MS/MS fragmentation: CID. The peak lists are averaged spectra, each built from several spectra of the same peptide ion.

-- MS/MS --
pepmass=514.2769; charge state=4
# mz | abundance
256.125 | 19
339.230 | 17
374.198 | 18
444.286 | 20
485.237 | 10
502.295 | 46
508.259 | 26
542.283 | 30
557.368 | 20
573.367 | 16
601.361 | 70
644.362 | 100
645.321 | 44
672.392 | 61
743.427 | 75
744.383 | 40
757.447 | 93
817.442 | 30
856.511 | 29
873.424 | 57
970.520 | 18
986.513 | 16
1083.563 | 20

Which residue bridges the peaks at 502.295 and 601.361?
The match is valine (V): gap 99.066, residue mass 99.068.

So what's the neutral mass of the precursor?
2053.078 Da, from (m/z − 1.00728) × 4.

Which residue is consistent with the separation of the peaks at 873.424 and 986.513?
The difference is 113.089, which corresponds to leucine or isoleucine (L/I), residue mass 113.084.

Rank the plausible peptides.
1. KPIYVPEGSPIEVHFWR (very strong, 99%)

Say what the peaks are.
339.230: b3
374.198: int. PIY
485.237: y12+++
502.295: b4
508.259: y3
542.283: y8++
573.367: a5
601.361: b5
645.321: y4
744.383: y5
873.424: y6
986.513: y7
1083.563: y8

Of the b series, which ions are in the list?
b3, b4 and b5.

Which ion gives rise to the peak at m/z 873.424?
The m/z 873.424 peak is y6, meaning the last 6 residues (EVHFWR), charge 1+.

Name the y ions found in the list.
y3, y4, y5, y6, y7, y8 and y12.